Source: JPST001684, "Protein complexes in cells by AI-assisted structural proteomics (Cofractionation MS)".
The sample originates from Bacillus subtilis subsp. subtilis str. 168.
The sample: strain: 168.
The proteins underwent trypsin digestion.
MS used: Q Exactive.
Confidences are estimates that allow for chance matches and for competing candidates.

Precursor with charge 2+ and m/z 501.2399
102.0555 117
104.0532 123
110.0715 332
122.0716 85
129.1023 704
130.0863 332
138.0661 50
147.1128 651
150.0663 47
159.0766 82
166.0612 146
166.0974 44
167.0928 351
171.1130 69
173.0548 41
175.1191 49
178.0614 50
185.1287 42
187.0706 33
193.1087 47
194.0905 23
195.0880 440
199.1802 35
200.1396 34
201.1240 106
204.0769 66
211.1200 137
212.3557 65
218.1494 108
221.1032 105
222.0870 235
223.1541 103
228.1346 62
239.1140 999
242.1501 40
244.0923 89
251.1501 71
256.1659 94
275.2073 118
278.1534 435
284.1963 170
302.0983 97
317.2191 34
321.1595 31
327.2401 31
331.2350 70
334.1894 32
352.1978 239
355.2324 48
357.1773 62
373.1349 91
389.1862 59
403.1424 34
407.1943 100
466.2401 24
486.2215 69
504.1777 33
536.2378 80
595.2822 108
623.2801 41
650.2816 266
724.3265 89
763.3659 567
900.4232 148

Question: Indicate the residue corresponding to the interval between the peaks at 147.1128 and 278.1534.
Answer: For a gap of 131.0406, the match is methionine (M), with residue mass 131.0405.

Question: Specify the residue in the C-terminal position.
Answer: Lysine [K].

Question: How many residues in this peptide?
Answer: Peptide length = 8 residues.

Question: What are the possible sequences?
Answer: THINEEMK (firm, 99%)

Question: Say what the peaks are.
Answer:
  102.0555 immonium E
  104.0532 immonium M
  110.0715 immonium H
  129.1023 y(1)-18
  130.0863 y(1)-17
  147.1128 y(1)
  200.1396 int(IN-28)
  211.1200 a(2)
  221.1032 b(2)-18
  223.1541 int(HI-28)
  228.1346 int(IN)
  239.1140 b(2)
  244.0923 int(NE)
  251.1501 int(HI)
  278.1534 y(2)
  334.1894 b(3)-18
  352.1978 b(3)
  357.1773 int(INE)
  373.1349 int(NEE)
  389.1862 y(3)-18
  407.1943 y(3)
  466.2401 b(4)
  486.2215 int(INEE)
  504.1777 int(NEEM)
  536.2378 y(4)
  595.2822 b(5)
  650.2816 y(5)
  724.3265 b(6)
  763.3659 y(6)
  900.4232 y(7)

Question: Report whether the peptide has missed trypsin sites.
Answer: The peptide contains none.

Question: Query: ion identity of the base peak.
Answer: The peak at m/z 239.1140 is the ion b(2), which here means the first 2 residues (TH), charge 1+.